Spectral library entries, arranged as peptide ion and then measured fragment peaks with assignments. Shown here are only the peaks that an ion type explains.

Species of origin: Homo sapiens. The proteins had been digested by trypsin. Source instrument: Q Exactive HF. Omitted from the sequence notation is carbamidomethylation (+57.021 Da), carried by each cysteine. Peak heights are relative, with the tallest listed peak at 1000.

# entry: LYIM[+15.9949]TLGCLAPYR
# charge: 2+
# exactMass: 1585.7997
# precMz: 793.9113
mz;I(rel);Annotation
836.409;1000;y7
249.160;770;a2
1050.547;702;y9
277.155;651;b2
435.236;579;y3
949.495;562;y8
1133.572;465;y10-CH4SO
136.076;417;imm Y
175.119;308;y1
1197.580;270;y10
506.272;214;y4
1246.660;124;y11-CH4SO
779.385;116;y6
$$$$
Certainty: 0.99